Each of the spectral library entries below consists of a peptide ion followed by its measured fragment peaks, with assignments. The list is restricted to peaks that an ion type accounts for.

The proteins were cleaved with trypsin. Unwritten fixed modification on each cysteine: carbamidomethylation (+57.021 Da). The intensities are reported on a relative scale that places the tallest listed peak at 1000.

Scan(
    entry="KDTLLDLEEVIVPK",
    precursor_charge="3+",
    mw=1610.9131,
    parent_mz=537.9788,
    m_z=[244.166,686.370,129.103,147.113,684.429,130.086,343.234,1057.549,555.379,456.320,244.130],
    y=[1000,361,251,127,125,121,108,100,85,83,78],
    ann=["y2+","b6+","y1-H2O+","y1+","y6+","y1-NH3+","y3+","b9+","y5+","y4+","b2+"]
)
Assignment confidence: 0.99

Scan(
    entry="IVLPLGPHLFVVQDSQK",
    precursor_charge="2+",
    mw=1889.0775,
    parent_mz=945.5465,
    m_z=[213.160,185.165,1564.865,235.119,1565.844,1354.708,147.113,1297.700,950.500,362.204,268.164,1298.687,326.244,803.423,183.149,615.357,704.356,1063.574,605.289,211.144,130.086,477.226,594.346,236.119,381.248,216.098],
    y=[1000,479,454,427,414,327,289,285,274,273,198,146,145,125,125,112,105,104,99,98,94,88,79,64,64,54],
    ann=["b2+","a2+","y14+","internal PH","y14+ 13C","y12+","y1+","y11+","y8+","y3+","internal PLG","y11+ 13C","b3+","y7+","internal LP-CO","internal PLGPHL","y6+","y9+","y5+","internal LP","y1-NH3+","y4+","internal PHLFV","internal PH 13C","internal LPLG","internal SQ"]
)
Assignment confidence: 0.99

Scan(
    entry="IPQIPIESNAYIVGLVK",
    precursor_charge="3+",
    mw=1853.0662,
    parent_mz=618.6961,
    m_z=[136.076,515.355,628.438,452.288,339.202,416.287,129.102,662.425,862.540,270.181,226.119,147.113,246.182,549.340,202.083,185.165,860.492,130.086,183.149,340.186,663.436,678.379,211.145,383.266,612.300,213.160,341.253],
    y=[1000,880,819,646,538,461,332,330,300,284,280,272,253,231,227,130,114,103,100,94,92,88,80,78,75,68,57],
    ann=["Imm-Y","y5+","y6+","b4+","b3+","y4+","y1-H2O+","b6+","y8+","internal IVG","internal PQ","y1+","y2+","b5+","internal SN","internal IV-CO","b8-H2O+","y1-NH3+","a2+","internal PIE","b6+ 13C","internal PQIPIE","b2+","internal IVGL","internal PIESNA","internal IV","y3-H2O+"]
)
Assignment confidence: 0.98

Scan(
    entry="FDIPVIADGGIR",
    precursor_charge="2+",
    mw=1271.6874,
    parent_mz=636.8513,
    m_z=[897.515,701.393,169.133,197.128,263.102,402.246,120.081,588.309,800.462,235.107,517.272,310.213,175.119,201.123,449.260,880.491,229.119,376.186],
    y=[1000,594,477,449,434,363,361,355,215,173,100,91,68,56,53,45,43,40],
    ann=["y9+","y7+","internal PV-CO","internal PV","b2+","y4+","Imm-F","y6+","y8+","a2+","y5+","internal IPV","y1+","internal DI-CO","y9++","y9-NH3+","internal DI","b3+"]
)
Assignment confidence: 0.99

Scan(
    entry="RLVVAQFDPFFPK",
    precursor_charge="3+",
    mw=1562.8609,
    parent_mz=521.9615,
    m_z=[120.081,129.102,244.165,468.329,635.356,539.364,667.430,245.128,369.261,147.113],
    y=[1000,438,413,411,229,189,141,92,91,86],
    ann=["Imm-F","y1-H2O+","y2+","b4+","y5+","b5+","b6+","internal PF","b3+","y1+"]
)
Assignment confidence: 0.99

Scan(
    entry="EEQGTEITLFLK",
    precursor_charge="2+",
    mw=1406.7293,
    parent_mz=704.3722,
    m_z=[101.071,120.081,241.082,147.113,1021.594,231.097,407.265,621.397,734.481,369.140,102.055,260.197,129.102,863.519,130.086,520.351,964.576,233.165,259.091,362.206,258.108,426.161,1132.618,261.159,215.139],
    y=[1000,730,617,598,512,475,474,442,392,384,355,336,277,262,254,203,179,174,174,152,149,129,128,116,95],
    ann=["Imm-Q","Imm-F","b2-H2O+","y1+","y9+","a2+","y3+","y5+","y6+","b3-H2O+","a1+","y2+","y1-H2O+","y7+","y1-NH3+","y4+","y8+","internal LF-CO","b2+","internal TLF","internal EQ","b4-H2O+","y10-NH3+","internal LF","internal IT"]
)
Assignment confidence: 0.99